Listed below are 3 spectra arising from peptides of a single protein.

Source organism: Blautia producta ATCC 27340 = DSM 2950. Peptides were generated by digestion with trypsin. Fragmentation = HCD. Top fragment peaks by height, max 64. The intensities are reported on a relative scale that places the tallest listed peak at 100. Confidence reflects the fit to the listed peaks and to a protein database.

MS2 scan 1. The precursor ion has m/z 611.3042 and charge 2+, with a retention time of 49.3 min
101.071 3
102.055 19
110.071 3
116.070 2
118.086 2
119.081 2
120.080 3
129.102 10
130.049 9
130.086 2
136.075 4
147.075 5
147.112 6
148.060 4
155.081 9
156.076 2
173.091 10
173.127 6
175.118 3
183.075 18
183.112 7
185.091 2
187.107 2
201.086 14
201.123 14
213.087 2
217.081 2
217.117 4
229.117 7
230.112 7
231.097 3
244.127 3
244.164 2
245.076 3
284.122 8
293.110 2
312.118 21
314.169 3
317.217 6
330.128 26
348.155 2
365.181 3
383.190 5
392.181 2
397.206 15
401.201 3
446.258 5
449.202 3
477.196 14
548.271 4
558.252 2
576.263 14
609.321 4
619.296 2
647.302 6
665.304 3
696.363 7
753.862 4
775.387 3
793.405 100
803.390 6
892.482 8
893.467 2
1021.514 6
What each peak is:
793.405  y7
330.128  b3
312.118  b3-H2O
102.055  a1
183.075  b2-H2O
397.206  y7(2+)
477.196  PSYE internal
576.263  PSYEV internal
201.086  b2
201.123  y2-NH3
129.102  y1-H2O
173.091  a2
229.117  EV internal
647.302  PSYEVA internal
147.112  y1
1021.514  y9
317.217  y3
446.258  y4
609.321  y5
136.075  imm Y
185.091  PS internal
348.155  PSY internal
392.181  YEV internal
130.086  y1-NH3
293.110  YE internal
Candidate sequences:
- EAEVPSYEVAK (prob. 0.99)

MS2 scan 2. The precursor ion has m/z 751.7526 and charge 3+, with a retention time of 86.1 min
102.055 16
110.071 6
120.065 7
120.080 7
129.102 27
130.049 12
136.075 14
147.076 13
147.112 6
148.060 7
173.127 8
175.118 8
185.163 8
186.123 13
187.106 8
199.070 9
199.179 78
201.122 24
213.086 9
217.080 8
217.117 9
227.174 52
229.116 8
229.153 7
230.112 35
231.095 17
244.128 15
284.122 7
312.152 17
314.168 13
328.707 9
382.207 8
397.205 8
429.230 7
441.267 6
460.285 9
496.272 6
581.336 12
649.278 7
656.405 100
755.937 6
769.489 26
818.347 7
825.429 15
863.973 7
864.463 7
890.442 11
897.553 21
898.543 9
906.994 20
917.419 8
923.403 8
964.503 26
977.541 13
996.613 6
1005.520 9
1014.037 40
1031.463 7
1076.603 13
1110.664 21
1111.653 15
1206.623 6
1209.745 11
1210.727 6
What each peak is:
656.405  y6
199.179  a2
227.174  b2
1014.037  y19(2+)
964.503  y18(2+)
769.489  y7
201.122  VT internal
1110.664  y10
897.553  y8
906.994  y17(2+)
102.055  imm E
244.128  DK internal
1005.520  y19-NH3(2+)
328.707  y6(2+)
460.285  y4
199.070  SE-H2O internal
175.118  y1
173.127  VT-CO internal
217.080  SE internal
441.267  b4
996.613  y9
Candidate sequences:
- IIVDSSEGDKVNVQLPVTAIR (prob. 0.99)

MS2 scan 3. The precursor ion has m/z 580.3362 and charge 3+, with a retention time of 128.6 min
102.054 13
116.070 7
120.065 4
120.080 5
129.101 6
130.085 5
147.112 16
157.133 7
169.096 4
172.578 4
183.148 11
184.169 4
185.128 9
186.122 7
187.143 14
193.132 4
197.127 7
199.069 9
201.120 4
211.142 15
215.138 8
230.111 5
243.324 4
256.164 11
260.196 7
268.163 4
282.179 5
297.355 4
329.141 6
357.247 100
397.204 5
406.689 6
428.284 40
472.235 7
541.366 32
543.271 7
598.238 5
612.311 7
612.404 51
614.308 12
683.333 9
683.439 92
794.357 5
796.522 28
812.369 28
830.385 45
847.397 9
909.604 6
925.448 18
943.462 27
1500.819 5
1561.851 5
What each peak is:
357.247  y3
683.439  y7
612.404  y6
830.385  b8
428.284  y4
541.366  y5
796.522  y8
812.369  b8-H2O
943.462  b9
925.448  b9-H2O
147.112  y1
211.142  PL internal
187.143  a2
102.054  imm E
614.308  b6
183.148  PL-CO internal
256.164  LAA internal
185.128  LA internal
683.333  b7-H2O
215.138  b2
260.196  y2
157.133  LA-CO internal
543.271  b5
197.127  b2-H2O
129.101  y1-H2O
909.604  y9
329.141  AEQ internal
130.085  y1-NH3
397.204  b4-H2O
282.179  LAP internal
169.096  AP internal
268.163  b3-H2O
Candidate sequences:
- ITAEQASELLAALAPLK (prob. 0.99)

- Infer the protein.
  YvlB/LiaX N-terminal domain-containing protein (GXM18_08180, A0ABX6J5U8).

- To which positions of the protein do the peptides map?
  ITAEQASELLAALAPLK (16-32), EAEVPSYEVAK (33-43), IIVDSSEGDKVNVQLPVTAIR (58-78).

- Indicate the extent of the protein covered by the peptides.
  Covered: 49 of 134 residues = 37%.